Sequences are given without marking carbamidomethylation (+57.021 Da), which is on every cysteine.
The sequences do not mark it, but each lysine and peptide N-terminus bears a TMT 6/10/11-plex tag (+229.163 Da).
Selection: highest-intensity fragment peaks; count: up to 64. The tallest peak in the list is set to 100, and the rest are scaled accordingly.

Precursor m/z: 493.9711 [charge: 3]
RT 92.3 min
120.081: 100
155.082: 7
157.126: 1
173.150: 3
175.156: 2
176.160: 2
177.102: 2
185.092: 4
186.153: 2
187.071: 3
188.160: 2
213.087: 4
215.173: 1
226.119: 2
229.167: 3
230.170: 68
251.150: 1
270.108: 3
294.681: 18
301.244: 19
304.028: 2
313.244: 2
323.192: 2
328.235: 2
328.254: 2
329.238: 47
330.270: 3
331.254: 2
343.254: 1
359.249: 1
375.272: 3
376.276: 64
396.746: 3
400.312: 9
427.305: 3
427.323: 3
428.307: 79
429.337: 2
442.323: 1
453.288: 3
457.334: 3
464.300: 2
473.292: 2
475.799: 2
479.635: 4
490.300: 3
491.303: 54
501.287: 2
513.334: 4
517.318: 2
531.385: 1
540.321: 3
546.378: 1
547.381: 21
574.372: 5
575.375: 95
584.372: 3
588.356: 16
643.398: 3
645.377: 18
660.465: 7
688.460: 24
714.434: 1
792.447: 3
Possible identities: {"VVFIFGPDK": 0.99}
PTMs: only the fixed ones | Calculated monoisotopic mass: 1478.8903 Da | Error: +0.8 ppm | Bonds covered: 8 of 8 | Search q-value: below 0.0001 | Protein: Peroxiredoxin-6 (Prdx6, O08709) | Measured neutral mass: 1478.891 Da | Stretches of unproven order: none
Peak assignments: 120.081 imm(F) | 155.082 int GP | 185.092 int PD-CO | 213.087 int PD | 230.170 whole tag | 270.108 int GPD | 294.681 y3++ | 301.244 a1+ | 323.192 y4++ | 329.238 b1+ | 359.249 y1-NH3+ | 376.276 y1+ | 400.312 a2+ | 428.307 b2+ | 473.292 y2-H2O+ | 491.303 y2+ | 547.381 a3+ | 575.375 b3+ | 588.356 y3+ | 645.377 y4+ | 660.465 a4+ | 688.460 b4+ | 792.447 y5+

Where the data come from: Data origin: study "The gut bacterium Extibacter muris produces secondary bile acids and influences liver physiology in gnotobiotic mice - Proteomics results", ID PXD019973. Organism(s): Mus musculus. Conditions of this sample: material: liver. The digestion used trypsin. Mass spectrometer used: Q Exactive HF.